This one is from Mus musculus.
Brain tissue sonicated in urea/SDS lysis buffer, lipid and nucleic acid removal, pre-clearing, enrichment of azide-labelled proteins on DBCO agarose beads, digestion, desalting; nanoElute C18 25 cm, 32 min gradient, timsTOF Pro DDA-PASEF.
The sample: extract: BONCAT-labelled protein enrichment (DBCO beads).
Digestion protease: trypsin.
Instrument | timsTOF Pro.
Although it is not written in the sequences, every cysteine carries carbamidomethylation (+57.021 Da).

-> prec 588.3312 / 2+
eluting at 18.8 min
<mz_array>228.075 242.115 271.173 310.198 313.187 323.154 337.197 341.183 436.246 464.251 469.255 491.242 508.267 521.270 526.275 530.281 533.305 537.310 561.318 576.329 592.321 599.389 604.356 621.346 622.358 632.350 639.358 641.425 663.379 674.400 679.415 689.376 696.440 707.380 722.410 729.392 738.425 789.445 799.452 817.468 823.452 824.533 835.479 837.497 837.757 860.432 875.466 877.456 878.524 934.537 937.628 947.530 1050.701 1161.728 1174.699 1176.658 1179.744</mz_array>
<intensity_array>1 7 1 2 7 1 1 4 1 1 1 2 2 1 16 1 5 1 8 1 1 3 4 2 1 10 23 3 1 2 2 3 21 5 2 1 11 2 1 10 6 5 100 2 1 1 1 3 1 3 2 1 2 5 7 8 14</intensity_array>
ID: (+27.99)-VNVPVIGGHAGK, strong
Modified residues: formylation on the N-terminus
Molecular formula: C52H86N16O15
Precursor mass error: +1.7 ppm
Intensity explained: 54%
Observed mass: 1174.648 Da
Order not fixed by the main ion series: V1-N2, G8-K12
Fragment annotation: 469.255 -> y5; 526.275 -> y6; 639.358 -> y7; 738.425 -> y8; 835.479 -> y9; 934.537 -> y10; 242.115 -> b2; 341.183 -> b3; 537.310 -> b5; 313.187 -> a3; 561.318 -> internal PVIGGH